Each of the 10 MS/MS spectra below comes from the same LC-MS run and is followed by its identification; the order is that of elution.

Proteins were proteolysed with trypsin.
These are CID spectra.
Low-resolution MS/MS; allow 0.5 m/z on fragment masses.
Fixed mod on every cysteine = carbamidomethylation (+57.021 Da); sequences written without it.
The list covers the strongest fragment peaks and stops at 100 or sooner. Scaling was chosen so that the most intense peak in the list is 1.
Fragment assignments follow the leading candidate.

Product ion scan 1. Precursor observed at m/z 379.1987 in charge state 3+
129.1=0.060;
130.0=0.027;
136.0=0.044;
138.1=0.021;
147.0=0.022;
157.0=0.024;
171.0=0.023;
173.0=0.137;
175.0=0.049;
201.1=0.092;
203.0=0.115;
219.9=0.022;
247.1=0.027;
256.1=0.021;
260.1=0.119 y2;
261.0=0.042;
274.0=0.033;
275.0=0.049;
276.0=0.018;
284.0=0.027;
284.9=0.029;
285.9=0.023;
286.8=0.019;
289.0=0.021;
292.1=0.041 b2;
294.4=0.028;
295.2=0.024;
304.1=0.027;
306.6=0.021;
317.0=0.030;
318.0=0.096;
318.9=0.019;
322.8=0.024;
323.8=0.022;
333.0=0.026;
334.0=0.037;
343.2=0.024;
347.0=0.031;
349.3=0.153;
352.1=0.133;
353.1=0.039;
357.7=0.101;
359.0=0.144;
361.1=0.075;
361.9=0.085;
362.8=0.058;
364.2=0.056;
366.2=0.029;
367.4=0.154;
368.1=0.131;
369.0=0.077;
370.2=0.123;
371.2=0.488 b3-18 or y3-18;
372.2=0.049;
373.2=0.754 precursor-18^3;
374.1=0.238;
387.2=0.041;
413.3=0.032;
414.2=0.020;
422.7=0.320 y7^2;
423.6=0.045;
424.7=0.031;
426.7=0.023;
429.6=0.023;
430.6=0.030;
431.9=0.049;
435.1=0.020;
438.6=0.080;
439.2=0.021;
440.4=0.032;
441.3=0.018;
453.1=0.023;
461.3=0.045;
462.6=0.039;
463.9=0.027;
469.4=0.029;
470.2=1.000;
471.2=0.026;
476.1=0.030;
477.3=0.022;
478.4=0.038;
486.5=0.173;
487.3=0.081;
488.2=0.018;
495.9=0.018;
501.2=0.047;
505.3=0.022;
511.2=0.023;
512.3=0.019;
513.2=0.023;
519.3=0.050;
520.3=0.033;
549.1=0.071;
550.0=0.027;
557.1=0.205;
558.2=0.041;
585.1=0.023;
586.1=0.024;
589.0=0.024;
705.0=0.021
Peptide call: YKPPTCEIK 98%
Molecular formula: C51H82N12O15S | Calculated monoisotopic mass: 1134.5743 Da | Residues whose order the peaks leave open: Y1-K2, P3-E7, I8-K9

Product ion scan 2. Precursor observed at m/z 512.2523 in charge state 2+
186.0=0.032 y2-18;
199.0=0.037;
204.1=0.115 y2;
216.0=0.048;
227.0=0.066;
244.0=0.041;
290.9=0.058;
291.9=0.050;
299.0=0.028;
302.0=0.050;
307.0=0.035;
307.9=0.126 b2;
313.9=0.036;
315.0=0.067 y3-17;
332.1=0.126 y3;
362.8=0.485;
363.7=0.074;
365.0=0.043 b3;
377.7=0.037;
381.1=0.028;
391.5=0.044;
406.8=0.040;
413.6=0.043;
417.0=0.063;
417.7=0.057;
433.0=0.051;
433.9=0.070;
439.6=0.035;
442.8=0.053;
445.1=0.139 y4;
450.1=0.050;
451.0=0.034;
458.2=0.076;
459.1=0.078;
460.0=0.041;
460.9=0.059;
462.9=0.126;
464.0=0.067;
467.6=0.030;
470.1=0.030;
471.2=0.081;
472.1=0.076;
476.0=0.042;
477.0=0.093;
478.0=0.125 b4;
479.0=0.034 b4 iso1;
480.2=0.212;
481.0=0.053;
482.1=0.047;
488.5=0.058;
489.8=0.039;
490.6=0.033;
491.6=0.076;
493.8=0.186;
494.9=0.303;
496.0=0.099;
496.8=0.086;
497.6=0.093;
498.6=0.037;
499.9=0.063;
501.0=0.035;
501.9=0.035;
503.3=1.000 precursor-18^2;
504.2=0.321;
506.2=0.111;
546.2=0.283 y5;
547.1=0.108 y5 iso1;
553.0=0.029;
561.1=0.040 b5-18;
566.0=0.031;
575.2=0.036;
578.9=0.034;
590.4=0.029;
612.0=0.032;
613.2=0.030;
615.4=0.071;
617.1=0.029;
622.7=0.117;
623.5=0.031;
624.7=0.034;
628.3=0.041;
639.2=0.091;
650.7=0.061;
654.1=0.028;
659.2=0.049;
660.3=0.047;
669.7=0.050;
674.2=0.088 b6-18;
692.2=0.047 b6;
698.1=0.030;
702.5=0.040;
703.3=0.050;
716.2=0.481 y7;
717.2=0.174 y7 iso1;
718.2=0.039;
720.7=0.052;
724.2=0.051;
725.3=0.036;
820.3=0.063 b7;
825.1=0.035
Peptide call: CM(+15.99)GLTIQGK 99%
Molecular formula: C41H74N12O14S2 | Calculated monoisotopic mass: 1022.4889 Da | Residues whose order the peaks leave open: C1-M2, G8-K9

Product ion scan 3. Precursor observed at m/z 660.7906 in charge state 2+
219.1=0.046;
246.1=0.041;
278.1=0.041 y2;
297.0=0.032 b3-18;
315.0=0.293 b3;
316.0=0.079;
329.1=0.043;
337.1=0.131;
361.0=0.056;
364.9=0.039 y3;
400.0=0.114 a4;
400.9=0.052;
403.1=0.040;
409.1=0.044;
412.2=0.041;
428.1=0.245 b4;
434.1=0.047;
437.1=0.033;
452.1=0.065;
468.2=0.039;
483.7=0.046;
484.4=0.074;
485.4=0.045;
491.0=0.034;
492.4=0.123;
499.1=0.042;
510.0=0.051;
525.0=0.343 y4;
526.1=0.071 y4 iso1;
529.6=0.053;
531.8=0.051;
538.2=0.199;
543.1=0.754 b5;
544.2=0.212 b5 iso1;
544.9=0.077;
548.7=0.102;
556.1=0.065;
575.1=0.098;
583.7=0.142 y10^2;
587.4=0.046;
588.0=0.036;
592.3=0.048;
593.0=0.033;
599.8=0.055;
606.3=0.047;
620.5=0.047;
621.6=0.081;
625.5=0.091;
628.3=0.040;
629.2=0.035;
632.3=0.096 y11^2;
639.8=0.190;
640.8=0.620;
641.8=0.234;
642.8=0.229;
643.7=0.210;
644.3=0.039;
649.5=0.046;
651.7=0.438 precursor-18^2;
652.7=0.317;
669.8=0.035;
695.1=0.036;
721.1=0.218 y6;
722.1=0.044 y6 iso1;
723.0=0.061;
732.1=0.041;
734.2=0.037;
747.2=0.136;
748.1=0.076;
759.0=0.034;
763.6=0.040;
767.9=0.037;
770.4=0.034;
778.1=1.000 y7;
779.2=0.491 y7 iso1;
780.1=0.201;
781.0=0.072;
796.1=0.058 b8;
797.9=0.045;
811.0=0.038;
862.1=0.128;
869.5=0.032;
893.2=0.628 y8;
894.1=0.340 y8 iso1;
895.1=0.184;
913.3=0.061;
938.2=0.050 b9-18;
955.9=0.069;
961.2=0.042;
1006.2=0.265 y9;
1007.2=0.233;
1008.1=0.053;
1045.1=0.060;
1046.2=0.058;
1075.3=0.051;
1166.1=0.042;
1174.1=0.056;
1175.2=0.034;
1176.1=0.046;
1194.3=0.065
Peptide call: GPCLDGPVCSMK 99%
Molecular formula: C53H89N15O18S3 | Calculated monoisotopic mass: 1319.5672 Da | Residues whose order the peaks leave open: P7-V8, M11-K12

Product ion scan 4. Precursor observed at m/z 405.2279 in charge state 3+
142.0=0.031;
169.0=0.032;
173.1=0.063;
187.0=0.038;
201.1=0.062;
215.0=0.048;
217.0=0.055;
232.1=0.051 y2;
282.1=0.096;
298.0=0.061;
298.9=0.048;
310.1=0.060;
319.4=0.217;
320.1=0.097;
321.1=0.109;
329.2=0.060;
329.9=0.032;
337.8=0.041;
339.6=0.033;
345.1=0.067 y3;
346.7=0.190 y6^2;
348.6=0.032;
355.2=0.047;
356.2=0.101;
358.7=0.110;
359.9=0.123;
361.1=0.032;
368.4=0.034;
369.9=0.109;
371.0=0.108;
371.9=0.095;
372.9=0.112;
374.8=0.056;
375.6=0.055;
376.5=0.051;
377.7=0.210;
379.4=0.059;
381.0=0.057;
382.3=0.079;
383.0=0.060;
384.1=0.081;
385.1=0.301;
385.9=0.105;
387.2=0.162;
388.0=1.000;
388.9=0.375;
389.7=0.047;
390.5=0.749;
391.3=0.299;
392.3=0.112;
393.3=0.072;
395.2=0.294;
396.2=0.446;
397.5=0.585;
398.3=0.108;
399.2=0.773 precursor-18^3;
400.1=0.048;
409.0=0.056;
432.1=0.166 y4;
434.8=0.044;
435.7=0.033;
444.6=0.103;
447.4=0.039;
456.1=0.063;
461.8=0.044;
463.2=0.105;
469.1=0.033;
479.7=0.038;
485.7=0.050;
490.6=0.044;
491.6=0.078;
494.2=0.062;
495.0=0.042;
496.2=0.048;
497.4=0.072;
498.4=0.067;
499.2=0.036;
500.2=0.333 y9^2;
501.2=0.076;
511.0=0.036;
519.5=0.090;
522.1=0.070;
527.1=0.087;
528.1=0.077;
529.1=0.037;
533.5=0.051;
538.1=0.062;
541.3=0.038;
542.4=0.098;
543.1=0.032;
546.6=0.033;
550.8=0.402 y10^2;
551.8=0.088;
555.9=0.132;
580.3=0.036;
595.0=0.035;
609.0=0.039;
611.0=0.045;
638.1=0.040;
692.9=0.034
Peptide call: LTGHIPYSLGR 98%
Molecular formula: C55H88N16O15 | Calculated monoisotopic mass: 1212.6615 Da | Residues whose order the peaks leave open: G3-I5, P6-Y7, G10-R11

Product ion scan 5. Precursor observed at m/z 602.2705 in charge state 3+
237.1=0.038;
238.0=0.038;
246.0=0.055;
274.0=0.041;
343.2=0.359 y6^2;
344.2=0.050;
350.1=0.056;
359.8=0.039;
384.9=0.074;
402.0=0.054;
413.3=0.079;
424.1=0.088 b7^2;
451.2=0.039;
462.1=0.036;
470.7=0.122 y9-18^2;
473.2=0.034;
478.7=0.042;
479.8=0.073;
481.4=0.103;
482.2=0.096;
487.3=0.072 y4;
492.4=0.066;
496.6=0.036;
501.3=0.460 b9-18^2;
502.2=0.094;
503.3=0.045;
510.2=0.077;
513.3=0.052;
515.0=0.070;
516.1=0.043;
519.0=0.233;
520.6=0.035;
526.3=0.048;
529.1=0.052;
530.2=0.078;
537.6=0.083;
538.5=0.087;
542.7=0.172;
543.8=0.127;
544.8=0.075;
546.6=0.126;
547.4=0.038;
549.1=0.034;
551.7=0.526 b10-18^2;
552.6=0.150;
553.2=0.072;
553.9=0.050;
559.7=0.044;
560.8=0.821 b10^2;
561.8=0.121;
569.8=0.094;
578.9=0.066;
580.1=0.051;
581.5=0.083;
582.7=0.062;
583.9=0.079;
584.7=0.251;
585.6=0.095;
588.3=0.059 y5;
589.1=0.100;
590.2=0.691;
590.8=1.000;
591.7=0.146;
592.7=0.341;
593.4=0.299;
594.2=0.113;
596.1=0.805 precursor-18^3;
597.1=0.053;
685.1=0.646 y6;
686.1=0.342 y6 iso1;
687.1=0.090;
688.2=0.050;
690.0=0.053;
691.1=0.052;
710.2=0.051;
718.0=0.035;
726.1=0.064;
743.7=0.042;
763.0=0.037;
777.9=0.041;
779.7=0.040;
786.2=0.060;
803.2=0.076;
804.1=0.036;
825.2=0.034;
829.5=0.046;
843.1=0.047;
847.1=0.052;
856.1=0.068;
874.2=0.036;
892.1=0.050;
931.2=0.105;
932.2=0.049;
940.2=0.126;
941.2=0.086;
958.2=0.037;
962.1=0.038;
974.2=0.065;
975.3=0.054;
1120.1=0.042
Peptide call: MTHNSFEDGTPTWGPK 99%
Molecular formula: C79H113N21O26S | Calculated monoisotopic mass: 1803.7886 Da | Residues whose order the peaks leave open: M1-E7, D8-T10, W13-K16

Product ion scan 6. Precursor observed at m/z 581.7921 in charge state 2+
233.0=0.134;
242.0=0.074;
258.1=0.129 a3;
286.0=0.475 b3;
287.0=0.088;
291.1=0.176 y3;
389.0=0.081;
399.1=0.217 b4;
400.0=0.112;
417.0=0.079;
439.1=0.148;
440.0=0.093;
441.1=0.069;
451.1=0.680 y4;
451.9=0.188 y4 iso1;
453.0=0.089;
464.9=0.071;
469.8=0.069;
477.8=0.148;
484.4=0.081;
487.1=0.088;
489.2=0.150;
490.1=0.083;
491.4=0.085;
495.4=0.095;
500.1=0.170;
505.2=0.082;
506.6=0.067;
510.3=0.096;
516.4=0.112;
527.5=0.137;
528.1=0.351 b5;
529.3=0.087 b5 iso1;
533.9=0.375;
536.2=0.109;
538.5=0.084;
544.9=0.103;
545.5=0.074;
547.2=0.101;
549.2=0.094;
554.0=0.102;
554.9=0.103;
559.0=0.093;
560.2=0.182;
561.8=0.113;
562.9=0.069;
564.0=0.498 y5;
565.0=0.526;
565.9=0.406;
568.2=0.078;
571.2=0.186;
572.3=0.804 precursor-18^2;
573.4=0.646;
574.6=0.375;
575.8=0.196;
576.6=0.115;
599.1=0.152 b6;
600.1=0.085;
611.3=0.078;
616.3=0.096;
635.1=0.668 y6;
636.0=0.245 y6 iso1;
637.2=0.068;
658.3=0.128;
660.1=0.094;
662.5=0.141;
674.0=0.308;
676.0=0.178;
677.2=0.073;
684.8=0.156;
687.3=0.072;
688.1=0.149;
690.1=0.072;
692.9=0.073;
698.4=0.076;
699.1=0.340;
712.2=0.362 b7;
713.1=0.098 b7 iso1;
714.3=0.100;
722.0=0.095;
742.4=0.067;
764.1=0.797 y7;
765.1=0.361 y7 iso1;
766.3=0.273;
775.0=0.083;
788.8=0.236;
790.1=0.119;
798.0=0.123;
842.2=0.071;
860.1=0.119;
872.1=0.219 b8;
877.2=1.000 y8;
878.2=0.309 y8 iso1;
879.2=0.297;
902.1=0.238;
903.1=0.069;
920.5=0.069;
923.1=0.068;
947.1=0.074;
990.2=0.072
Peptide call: DGILEAICSGK 99%
Molecular formula: C48H83N13O18S | Calculated monoisotopic mass: 1161.5700 Da | Residues whose order the peaks leave open: D1-I3, S9-K11

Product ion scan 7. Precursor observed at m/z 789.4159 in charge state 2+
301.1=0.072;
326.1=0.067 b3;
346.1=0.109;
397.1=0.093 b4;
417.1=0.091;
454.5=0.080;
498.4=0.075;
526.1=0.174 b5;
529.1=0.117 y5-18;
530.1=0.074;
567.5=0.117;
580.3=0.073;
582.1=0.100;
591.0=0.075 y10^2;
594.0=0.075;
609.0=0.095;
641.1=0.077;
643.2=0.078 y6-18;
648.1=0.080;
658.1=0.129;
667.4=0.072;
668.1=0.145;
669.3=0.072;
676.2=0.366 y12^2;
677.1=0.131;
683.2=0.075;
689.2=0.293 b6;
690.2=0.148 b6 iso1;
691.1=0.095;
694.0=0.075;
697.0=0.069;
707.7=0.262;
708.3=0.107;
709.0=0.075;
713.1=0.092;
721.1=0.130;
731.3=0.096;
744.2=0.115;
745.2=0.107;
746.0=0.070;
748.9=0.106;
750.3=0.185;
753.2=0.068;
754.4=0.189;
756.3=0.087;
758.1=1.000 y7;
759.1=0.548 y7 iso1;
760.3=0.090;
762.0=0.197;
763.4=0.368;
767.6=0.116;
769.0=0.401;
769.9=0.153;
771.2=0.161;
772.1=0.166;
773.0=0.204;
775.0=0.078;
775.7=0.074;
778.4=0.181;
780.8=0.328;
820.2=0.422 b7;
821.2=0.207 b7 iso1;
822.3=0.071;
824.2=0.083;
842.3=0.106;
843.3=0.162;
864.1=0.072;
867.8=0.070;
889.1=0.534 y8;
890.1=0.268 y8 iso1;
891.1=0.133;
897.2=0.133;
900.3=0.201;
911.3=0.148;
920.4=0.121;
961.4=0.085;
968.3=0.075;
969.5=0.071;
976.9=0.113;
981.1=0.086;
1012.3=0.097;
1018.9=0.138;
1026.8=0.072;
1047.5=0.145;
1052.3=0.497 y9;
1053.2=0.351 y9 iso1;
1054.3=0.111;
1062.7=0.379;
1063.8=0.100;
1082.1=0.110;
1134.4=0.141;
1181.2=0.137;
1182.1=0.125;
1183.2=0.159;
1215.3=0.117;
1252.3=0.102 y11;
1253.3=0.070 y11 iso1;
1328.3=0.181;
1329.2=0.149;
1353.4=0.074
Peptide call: LLVAEYMPNDTLAK 90%
Molecular formula: C71H116N16O22S | Calculated monoisotopic mass: 1576.8171 Da | Residues whose order the peaks leave open: P8-K14

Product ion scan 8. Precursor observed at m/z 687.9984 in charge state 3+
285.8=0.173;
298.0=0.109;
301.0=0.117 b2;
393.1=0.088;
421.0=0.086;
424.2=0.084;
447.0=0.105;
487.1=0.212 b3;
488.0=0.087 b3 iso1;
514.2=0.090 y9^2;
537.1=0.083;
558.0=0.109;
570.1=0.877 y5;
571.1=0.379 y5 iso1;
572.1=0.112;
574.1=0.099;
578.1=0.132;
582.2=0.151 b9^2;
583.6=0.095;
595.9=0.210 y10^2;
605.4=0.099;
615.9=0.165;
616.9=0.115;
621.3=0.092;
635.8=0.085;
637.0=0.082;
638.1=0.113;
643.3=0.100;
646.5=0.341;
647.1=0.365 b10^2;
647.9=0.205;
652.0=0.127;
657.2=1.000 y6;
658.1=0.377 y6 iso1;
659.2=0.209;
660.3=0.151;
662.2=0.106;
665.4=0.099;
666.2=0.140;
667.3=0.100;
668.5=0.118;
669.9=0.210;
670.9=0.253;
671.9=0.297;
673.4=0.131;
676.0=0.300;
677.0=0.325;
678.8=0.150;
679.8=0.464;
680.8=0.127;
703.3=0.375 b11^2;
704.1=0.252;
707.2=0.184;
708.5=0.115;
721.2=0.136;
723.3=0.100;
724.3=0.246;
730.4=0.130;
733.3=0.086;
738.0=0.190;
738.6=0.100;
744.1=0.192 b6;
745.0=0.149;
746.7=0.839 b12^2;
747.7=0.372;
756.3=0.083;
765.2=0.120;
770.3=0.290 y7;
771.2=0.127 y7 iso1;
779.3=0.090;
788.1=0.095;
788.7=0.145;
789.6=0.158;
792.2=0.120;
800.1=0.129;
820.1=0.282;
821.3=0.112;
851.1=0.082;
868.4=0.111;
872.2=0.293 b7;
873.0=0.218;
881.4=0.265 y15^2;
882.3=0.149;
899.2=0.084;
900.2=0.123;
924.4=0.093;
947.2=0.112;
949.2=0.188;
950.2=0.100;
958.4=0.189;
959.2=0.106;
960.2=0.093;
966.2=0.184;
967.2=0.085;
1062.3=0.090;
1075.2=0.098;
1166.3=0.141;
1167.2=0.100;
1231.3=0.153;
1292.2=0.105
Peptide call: NWWEGAQYQELSPVQAR 99%
Molecular formula: C93H132N26O28 | Calculated monoisotopic mass: 2060.9704 Da | Residues whose order the peaks leave open: N1-W2, E4-A6, P13-R17

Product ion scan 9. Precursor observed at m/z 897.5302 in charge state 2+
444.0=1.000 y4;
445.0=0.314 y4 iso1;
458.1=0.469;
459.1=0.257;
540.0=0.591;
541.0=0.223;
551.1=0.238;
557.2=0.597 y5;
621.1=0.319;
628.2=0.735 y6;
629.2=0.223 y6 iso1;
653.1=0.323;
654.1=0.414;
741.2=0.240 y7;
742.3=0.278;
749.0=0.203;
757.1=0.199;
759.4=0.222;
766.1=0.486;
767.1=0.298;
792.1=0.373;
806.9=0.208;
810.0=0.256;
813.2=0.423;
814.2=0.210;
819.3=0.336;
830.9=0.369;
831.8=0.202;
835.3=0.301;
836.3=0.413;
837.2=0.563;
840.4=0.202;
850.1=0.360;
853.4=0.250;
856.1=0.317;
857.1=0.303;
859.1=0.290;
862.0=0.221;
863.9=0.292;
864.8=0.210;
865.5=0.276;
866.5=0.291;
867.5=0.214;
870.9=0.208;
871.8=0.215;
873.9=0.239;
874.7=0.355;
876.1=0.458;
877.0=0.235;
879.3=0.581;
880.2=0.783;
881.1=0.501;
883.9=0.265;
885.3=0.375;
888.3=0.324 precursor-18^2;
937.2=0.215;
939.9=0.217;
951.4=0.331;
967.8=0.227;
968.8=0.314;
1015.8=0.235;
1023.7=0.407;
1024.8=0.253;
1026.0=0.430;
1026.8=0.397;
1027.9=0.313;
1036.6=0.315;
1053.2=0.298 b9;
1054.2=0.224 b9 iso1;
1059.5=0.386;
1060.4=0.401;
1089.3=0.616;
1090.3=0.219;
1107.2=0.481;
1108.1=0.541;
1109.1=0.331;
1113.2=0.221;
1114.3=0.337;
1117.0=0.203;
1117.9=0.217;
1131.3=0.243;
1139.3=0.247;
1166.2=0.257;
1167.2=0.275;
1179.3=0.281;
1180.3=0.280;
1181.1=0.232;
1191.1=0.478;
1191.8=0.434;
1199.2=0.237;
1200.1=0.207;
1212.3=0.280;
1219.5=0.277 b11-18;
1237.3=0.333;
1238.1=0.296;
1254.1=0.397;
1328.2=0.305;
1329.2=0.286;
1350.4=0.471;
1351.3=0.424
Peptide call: VIQQLVENEIALGVLR 98%
Molecular formula: C80H140N22O24 | Calculated monoisotopic mass: 1793.0411 Da | Residues whose order the peaks leave open: V1-E9, G13-R16

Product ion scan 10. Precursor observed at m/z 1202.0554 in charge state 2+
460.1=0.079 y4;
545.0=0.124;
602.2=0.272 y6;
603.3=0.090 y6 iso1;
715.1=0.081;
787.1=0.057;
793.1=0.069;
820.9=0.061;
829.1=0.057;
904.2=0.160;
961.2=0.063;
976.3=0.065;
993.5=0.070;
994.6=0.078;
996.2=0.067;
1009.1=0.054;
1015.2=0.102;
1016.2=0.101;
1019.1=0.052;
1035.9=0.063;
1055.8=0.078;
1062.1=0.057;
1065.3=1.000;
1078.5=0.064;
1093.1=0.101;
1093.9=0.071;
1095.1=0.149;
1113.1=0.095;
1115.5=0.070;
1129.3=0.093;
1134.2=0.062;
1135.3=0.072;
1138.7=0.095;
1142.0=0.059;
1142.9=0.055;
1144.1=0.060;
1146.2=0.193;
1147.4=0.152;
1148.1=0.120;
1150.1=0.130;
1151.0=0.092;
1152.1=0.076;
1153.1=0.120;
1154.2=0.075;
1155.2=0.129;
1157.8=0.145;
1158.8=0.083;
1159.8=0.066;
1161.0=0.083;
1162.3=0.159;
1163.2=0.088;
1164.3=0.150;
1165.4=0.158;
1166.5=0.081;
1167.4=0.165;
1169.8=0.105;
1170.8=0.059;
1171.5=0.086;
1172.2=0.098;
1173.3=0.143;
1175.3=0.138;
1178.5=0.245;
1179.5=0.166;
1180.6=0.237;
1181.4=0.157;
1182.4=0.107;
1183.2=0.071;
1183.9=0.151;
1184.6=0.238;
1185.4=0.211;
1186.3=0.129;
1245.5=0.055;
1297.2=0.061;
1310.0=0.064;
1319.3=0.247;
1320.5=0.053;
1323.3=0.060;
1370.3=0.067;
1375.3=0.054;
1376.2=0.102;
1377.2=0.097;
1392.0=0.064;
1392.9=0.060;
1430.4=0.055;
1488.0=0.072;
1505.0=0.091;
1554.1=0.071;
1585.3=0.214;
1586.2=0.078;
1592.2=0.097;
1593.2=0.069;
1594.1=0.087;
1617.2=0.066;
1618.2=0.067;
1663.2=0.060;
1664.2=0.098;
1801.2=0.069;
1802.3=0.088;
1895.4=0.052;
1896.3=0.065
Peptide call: GFGFVTMASETEMNDAIAALDGR 90%
Molecular formula: C102H159N27O36S2 | Calculated monoisotopic mass: 2402.0882 Da | Residues whose order the peaks leave open: G1-I17, L20-R23